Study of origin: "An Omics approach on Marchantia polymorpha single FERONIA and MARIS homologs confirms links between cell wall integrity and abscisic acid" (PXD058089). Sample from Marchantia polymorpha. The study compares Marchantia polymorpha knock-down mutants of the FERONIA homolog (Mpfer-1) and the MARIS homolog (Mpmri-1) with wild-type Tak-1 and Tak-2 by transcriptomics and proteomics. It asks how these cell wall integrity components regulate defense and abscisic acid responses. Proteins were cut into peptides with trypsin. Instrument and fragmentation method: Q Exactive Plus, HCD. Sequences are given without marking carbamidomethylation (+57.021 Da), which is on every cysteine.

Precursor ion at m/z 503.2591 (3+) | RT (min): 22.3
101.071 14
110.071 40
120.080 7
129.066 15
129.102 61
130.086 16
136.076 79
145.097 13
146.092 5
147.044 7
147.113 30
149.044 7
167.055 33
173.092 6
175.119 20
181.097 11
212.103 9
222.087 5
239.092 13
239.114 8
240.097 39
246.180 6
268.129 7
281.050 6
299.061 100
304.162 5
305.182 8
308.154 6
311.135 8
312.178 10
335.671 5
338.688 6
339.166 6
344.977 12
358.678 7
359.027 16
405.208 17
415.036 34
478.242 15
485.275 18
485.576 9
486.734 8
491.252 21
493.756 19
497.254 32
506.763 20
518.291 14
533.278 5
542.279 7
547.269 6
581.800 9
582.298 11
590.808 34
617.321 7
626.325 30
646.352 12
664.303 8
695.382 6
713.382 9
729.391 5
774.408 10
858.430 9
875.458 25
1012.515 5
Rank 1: QQAPAHTQQLTER (confidence 99%)
Modifications: none
Elemental formula: C62H102N22O22
Monoisotopic mass: 1506.7539 Da
Error: +1.0 ppm
Intensity explained: 40%
Cleavages seen: 11 of 12
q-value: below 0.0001
Taxon: Marchantia polymorpha
Measured neutral mass: 1506.755 Da
Peak annotations: [(175.12, "y1"), (304.16, "y2"), (405.21, "y3"), (518.29, "y4"), (646.35, "y5"), (774.41, "y6"), (875.46, "y7"), (1012.52, "y8"), (506.76, "y8^2"), (542.28, "y9^2"), (590.81, "y10^2"), (626.33, "y11^2"), (858.43, "y7-NH3"), (533.28, "y9-H2O^2"), (581.80, "y10-H2O^2"), (582.30, "y10-NH3^2"), (617.32, "y11-H2O^2"), (239.11, "b2-H2O"), (240.10, "b2-NH3"), (311.14, "b3-NH3"), (478.24, "b5-H2O"), (308.15, "b6-H2O^2"), (358.68, "b7-H2O^2"), (486.73, "b9-H2O^2"), (101.07, "a1"), (497.25, "p-H2O^3"), (110.07, "imm H")]